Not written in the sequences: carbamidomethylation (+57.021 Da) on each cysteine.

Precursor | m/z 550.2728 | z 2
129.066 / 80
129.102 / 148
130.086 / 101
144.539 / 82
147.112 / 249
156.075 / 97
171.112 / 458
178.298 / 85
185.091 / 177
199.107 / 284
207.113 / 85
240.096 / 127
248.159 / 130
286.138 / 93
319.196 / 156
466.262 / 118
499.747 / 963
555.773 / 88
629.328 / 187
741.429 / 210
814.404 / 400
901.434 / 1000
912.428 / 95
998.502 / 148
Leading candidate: TPSGQYFATK - near certain
Modifications: none
Chemical formula: C50H74N12O16
Calculated mass: 1098.5346 Da
Explained intensity: 80%
Backbone bonds with an ion: 8 of 9
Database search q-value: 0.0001
Order not fixed by the main ion series: G4-Q5
Peak annotations:
ion	m/z
y1-H2O	129.10
y1-NH3	130.09
y1	147.11
a2	171.11
internal PS	185.09
b2	199.11
y2	248.16
b3	286.14
y3	319.20
y4	466.26
y9^2	499.75
y5	629.33
y7	814.40
y8	901.43

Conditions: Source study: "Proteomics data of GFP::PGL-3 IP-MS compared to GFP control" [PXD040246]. Species of origin: Caenorhabditis elegans. Enzyme used for proteolysis: trypsin. For these measurements the instrument was Orbitrap Exploris 480 and fragmentation was done by HCD.